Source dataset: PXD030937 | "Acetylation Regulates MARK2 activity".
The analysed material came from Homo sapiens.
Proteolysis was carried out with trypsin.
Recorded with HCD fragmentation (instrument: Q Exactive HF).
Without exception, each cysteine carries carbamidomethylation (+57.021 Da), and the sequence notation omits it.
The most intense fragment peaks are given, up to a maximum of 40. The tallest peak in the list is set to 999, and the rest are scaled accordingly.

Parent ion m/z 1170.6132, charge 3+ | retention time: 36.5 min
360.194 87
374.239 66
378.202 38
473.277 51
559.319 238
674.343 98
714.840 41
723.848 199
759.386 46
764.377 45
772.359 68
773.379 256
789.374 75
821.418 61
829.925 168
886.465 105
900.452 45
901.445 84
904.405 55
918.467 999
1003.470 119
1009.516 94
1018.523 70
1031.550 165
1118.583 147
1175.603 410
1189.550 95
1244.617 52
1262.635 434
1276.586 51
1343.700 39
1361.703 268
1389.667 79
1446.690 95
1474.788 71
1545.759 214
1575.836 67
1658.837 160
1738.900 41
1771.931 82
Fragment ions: y3 +NLK 374.239, y5 +GQ 559.319, y6 +D 674.343, y7 +F 821.418, y8 +P 918.467, y9 +L 1031.550, y10 +S 1118.583, y11 +G 1175.603, y12 +S 1262.635, y13 +V 1361.703, y14 +L 1474.788, y15 +T 1575.836, y16 +Y 1738.900, b7 789.374, b8 +D 904.405, b9 +V 1003.470, b10 +W 1189.550, b11 +S 1276.586, b12 +L 1389.667, b13 +G 1446.690, b13(2+) 723.848, b14 +V 1545.759, b14(2+) 773.379, b15 +I 1658.837, b15(2+) 829.925, b16 +L 1771.931, b16(2+) 886.465, b18(2+) +YT 1018.523, y8-18 900.452, y8-17 901.445, y12-18 1244.617, y13-18 1343.700, b13-18(2+) 714.840, b14-18(2+) 764.377, b18-18(2+) 1009.516, internal-LYT-18 360.194, internal-LYT 378.202
Candidate: KYDGPEVDVWSLGVILYTLVSGSLPFDGQNLK, high, 99%
Modifications: none
Precursor error: +1.4 ppm
Matched intensity: 97%